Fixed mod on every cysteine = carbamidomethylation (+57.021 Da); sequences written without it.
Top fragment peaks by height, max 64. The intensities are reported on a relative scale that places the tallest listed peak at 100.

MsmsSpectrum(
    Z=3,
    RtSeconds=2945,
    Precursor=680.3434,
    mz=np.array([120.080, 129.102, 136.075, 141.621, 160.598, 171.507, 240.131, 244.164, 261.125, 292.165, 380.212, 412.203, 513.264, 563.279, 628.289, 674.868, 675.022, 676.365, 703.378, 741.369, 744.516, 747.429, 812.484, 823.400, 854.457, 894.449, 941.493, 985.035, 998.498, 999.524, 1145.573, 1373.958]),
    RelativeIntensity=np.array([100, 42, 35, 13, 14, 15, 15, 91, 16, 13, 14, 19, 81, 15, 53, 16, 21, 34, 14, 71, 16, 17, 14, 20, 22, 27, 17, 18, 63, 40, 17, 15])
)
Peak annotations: y2 = 244.16, y5 = 513.26, y6 = 628.29, y7 = 741.37, y8 = 854.46, y9 = 941.49, y10 = 998.50, y11 = 1145.57, b2 = 292.17, b5 = 563.28, b6 = 676.37, b7 = 823.40, b7 2+ = 412.20, b8 = 894.45, y1-H2O = 129.10, int IM(+15.99) = 261.13, imm(F) = 120.08, imm(Y) = 136.08
What it could be:
  YKEAAIM(+15.99)AFGSILDGPDPK, very high
Calculated monoisotopic mass: 2038.0081 Da
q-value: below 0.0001
Protein: Importin N-terminal domain-containing protein (imb-1, Q9BIB8)
Taxon: Caenorhabditis elegans

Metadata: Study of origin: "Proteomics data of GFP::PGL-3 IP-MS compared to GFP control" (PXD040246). The sample is from Caenorhabditis elegans. Experimental condition: material: embryos; treatment: heat stress (26 °C); extract: GFP-Trap immunoprecipitation. The peptides result from digestion with trypsin. Spectra were acquired by HCD fragmentation; the instrument was Orbitrap Exploris 480.